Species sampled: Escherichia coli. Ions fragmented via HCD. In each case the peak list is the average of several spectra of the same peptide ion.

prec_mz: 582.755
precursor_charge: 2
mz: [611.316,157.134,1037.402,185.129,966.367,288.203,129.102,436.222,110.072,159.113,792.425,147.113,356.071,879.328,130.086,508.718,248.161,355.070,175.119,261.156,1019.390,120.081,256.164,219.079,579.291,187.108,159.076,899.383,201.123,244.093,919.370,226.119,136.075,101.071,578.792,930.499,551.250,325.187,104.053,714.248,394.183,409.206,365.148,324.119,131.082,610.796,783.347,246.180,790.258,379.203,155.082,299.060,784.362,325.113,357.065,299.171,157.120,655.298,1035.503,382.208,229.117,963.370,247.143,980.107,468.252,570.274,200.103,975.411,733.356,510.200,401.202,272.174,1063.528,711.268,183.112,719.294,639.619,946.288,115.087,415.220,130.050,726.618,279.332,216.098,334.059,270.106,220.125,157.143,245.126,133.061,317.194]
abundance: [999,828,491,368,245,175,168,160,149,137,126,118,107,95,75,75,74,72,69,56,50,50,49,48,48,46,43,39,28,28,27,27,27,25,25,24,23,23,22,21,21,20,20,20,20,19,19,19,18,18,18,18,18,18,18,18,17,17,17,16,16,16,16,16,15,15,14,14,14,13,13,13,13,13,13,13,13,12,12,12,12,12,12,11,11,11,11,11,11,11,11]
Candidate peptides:
1) AIASDC(-h2o)ADGMTK - 99%
Calculated monoisotopic mass: 1163.4951 Da; Bonds covered: 7 of 11; Protein's organism: Escherichia coli; Stretches of unproven order: A1-I2, S4-A7
Labelled peaks: 104.05: imm. M, 129.10: y1-H2O, 130.09: y1-NH3, 147.11: y1, 157.13: a2, 185.13: b2, 244.09: int. ADG, 248.16: y2, 256.16: b3, 325.19: b4-H2O, 379.20: y3, 436.22: y4, 551.25: y5